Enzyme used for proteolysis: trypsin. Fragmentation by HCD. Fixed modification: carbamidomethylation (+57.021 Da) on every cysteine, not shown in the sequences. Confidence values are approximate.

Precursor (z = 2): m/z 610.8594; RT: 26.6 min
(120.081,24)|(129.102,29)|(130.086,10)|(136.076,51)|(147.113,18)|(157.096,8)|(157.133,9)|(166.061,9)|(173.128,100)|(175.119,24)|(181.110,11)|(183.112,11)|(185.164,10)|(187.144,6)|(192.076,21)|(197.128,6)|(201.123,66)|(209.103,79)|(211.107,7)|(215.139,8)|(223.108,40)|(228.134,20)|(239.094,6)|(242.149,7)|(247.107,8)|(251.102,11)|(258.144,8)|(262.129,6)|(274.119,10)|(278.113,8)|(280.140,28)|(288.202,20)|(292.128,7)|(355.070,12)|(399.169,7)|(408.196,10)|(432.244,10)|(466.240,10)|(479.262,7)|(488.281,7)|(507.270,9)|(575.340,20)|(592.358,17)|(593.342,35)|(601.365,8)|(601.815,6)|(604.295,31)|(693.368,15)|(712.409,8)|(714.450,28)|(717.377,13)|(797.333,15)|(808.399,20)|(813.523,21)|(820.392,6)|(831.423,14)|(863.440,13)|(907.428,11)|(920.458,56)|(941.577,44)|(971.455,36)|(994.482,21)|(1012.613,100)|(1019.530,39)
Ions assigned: {"y1": 175.119, "y2": 288.202, "y4": 488.281, "y5": 601.365, "y6": 714.450, "y7": 813.523, "y8": 941.577, "y9": 1012.613, "y10++": 575.340, "b2": 209.103, "b3": 280.140, "b4": 408.196, "b5": 507.270, "b3-H2O": 262.129, "a2": 181.110}
Top candidate: AHAQVLIAEIR
Match confidence: high, 99%
Molecular formula: C54H93N17O15
Theoretical neutral mass: 1219.7037 Da
Error: +0.4 ppm
Matched intensity: 31%
Cleavages seen: 9 of 10
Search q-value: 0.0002
Residues whose order the peaks leave open: A8-E9